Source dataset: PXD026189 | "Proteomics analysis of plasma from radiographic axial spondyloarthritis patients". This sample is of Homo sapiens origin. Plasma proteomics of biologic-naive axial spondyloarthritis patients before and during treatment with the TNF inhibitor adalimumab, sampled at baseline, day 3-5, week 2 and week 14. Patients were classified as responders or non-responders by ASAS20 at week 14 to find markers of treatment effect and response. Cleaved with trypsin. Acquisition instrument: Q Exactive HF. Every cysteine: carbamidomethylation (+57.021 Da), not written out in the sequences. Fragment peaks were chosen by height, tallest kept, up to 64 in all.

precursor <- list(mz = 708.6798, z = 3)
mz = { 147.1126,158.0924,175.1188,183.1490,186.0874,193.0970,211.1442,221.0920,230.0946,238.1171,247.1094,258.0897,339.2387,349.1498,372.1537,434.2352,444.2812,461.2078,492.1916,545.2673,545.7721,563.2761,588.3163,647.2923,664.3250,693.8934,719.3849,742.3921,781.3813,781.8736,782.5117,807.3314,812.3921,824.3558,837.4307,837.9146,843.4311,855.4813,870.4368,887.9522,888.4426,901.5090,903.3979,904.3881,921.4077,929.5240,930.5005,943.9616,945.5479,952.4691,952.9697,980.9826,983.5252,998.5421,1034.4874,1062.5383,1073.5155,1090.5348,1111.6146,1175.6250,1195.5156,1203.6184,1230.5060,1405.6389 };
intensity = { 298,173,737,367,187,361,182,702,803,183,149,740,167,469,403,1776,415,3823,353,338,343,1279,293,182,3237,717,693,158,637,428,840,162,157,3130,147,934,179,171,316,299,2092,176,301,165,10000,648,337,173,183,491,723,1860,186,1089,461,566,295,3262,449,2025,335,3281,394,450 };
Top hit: unassigned
Neutral mass: 2123.018 Da